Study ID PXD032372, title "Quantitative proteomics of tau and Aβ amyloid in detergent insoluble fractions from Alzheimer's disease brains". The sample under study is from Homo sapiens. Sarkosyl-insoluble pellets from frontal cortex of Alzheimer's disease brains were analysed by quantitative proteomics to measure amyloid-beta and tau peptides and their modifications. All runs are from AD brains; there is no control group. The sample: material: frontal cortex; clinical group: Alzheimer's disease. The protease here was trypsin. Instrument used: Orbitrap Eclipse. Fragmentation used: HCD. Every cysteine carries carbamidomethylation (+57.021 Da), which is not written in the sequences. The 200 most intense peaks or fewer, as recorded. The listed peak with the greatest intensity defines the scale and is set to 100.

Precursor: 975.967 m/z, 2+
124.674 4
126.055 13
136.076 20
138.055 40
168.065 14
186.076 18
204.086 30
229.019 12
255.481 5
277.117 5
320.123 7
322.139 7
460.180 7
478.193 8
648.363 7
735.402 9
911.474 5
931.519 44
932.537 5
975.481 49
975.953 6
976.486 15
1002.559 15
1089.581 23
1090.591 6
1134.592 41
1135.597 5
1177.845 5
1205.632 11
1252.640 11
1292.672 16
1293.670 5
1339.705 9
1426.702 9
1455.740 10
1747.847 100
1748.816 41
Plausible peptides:
- SAYSSYSAPVSSSLSVR, carrying O-linked sugar of composition HexNAc1 (+203.079 Da) at an undetermined site (fairly confident)
Neutral mass: 1949.919 Da
Annotated peaks:
136.076 → Y immonium
138.055 → HexNAc fragment oxonium
168.065 → HexNAc-2H2O oxonium
186.076 → HexNAc-H2O oxonium
204.086 → HexNAc oxonium
322.139 → b3
478.193 → b5-H2O
648.363 → y6
735.402 → y7
931.519 → y9
1002.559 → y10
1089.581 → y11
1090.591 → y11 M+1
1252.640 → y12
1339.705 → y13
1426.702 → y14
1747.847 → Y0